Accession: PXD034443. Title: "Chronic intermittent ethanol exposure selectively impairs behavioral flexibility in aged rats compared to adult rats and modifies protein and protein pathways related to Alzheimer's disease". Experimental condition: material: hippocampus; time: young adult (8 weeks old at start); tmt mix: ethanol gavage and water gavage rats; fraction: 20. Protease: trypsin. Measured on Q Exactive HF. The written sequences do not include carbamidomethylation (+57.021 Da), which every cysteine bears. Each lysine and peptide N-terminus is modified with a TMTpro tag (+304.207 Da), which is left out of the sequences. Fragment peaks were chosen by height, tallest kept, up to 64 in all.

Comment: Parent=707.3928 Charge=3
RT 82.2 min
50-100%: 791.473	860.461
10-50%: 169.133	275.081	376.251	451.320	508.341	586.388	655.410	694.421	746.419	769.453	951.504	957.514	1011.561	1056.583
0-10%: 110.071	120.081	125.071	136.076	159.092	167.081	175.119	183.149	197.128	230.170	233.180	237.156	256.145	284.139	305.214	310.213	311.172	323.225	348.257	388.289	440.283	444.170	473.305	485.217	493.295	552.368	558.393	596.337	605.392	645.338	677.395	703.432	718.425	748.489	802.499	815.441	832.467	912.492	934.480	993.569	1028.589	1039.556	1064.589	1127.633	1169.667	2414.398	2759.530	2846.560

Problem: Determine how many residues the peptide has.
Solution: A total of 13 residues.

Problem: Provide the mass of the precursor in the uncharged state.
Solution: Neutral mass = 3 × (m/z − 1.00728) = 2119.157 Da.

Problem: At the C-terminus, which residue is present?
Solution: Lysine (K)

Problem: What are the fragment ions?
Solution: y1 451.320, y2 508.341, y3 694.421, y4 791.473, y5 951.504, y6 1064.589, b1 376.251, b2 473.305, b3 586.388, b4 746.419, b5 860.461, b6 957.514, b7 1056.583, b8 1169.667, y3-NH3 677.395, y5-NH3 934.480, b7-NH3 1039.556, a1 348.257, a3 558.393, a4 718.425, a5 832.467, a7 1028.589, PV-CO internal 169.133, PV internal 197.128, PW-CO internal 256.145, CN internal 275.081, PW internal 284.139, PVL internal 310.213, NPV internal 311.172, CPW internal 444.170, PICN internal 485.217, immonium W 159.092, cleaved tag 305.214

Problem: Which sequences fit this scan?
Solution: APICNPVLCPWGK
Match confidence: near certain
Next best: none

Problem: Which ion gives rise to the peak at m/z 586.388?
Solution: At m/z 586.388 the ion is b3, which denotes the first 3 residues (API), charge 1+.

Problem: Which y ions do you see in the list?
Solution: y1, y2, y3, y4, y5 and y6.